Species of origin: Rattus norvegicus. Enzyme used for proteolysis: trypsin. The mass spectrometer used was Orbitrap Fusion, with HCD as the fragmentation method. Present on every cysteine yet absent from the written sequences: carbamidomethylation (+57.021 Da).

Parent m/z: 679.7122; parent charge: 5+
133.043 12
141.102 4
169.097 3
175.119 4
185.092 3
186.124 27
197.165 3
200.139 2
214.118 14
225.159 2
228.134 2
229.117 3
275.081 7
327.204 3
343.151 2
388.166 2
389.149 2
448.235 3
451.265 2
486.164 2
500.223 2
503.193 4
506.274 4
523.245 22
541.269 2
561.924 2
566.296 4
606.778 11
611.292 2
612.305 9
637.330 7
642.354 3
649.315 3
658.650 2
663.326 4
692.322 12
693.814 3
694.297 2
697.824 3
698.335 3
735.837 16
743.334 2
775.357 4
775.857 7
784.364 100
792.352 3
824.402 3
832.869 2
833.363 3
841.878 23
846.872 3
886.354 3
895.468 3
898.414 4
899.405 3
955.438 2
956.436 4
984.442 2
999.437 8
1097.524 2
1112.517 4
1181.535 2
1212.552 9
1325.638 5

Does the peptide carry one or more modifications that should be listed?
No, nothing to report.

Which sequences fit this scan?
NVLTCHVCLDICNIDPSCGFGNWRPSFR (99%)

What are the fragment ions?
175.119 y1
506.274 y4
612.305 y10^2
692.322 y11^2
735.837 y12^2
784.364 y13^2
523.245 y13^3
841.878 y14^2
898.414 y15^2
955.438 y16^2
214.118 b2
327.204 b3
824.402 b7
984.442 b8
1097.524 b9
1212.552 b10
606.778 b10^2
1325.638 b11
663.326 b11^2
743.334 b12^2
775.357 y13-H2O^2
775.857 y13-NH3^2
832.869 y14-H2O^2
833.363 y14-NH3^2
186.124 a2
185.092 int. PS
200.139 int. NI-CO
228.134 int. NI
229.117 int. LD
275.081 int. CN
388.166 int. ICN
389.149 int. CLD
503.193 int. DICN
133.043 imm C(cam)

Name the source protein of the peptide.
Collagen alpha-3(VI) chain (Col6a3, A0A8I6AHL9), residues 2577 to 2604; it is shared, with other genes numbering 1.

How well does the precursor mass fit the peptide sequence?
Referenced to the computed m/z of 679.7126, the error is -0.5 ppm.